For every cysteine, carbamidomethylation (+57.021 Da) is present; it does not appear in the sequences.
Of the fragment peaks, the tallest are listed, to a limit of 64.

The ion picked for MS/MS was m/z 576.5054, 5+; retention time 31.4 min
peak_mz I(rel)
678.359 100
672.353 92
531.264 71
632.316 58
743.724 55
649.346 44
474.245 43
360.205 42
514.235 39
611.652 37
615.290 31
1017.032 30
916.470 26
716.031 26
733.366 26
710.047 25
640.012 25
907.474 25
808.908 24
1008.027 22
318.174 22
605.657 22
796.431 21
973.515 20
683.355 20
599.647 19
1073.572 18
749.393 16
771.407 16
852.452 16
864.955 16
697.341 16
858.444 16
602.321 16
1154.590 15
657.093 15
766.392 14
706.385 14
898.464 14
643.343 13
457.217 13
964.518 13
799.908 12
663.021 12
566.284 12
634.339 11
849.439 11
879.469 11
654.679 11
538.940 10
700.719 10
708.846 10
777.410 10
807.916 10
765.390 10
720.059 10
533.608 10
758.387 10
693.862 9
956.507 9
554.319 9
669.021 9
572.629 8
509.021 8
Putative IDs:
  AFVVHELKDDLGKGGHELSLTTGNAGGR | 0.99
PTMs: none
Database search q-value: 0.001
Fragment matches:
ion	m/z
y4	360.205
y5-NH3	457.217
y5	474.245
y6-NH3	514.235
y6	531.264
b5	554.319
b17^3	611.652
y7-NH3	615.290
y7	632.316
b11^2	634.339
b18^3	649.346
b19^3	678.359
b6	683.355
y8	733.366
b7	796.431
b16^2	852.452
b18-H2O^2	964.518
b18^2	973.515
b19-H2O^2	1008.027
b19^2	1017.032
b20^2	1073.572
b10	1154.590

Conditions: The specimen is from Arabidopsis thaliana. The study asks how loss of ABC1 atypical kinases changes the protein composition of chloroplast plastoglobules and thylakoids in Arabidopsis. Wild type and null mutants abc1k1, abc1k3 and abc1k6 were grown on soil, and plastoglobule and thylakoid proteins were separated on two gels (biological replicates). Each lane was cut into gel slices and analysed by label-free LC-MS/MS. Experimental condition: strain: Col-0; time: 2.5 weeks growth; medium: soil, 16 hour photoperiod. Enzyme: trypsin. Which instrument? Q Exactive.